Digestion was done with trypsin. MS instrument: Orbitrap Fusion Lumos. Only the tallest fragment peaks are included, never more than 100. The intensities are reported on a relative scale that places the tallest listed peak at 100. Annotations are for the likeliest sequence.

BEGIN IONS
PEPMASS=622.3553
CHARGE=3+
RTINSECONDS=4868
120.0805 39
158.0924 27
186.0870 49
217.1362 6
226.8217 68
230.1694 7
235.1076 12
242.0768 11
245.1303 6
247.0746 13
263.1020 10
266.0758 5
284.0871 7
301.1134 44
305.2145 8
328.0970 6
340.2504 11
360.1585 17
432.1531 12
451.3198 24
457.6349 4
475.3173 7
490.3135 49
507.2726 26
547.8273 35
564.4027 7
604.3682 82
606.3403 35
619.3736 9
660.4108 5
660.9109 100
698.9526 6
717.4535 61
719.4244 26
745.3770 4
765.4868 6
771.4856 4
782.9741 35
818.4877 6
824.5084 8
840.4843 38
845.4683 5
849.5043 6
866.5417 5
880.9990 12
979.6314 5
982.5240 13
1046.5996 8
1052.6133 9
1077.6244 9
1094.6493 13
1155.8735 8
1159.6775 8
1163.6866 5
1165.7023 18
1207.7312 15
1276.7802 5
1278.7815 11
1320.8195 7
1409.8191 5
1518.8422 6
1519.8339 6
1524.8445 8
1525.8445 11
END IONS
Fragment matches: 158.0924 -> a(2), 186.0870 -> b(2), 217.1362 -> int(ML-CO), 245.1303 -> int(ML), 247.0746 -> int(DM), 284.0871 -> b(3)-NH3, 301.1134 -> b(3), 305.2145 -> whole tag, 360.1585 -> int(DML), 432.1531 -> b(4), 490.3135 -> y(6)++, 547.8273 -> y(7)++, 604.3682 -> y(8)++, 660.9109 -> y(9)++, 717.4535 -> y(10)++, 765.4868 -> y(4), 782.9741 -> y(11)++, 840.4843 -> y(12)++, 849.5043 -> y(5)-NH3, 866.5417 -> y(5), 1077.6244 -> y(7)-NH3, 1094.6493 -> y(7), 1207.7312 -> y(8), 1320.8195 -> y(9)
Peptide call: NADMLLLDLTTGK[TMTpro]R, secure
PTMs: a TMTpro tag on K13
Formula: C74[13C]7H142N20[15N]2O25S
Monoisotopic mass: 1864.0413 Da
Error: +1.5 ppm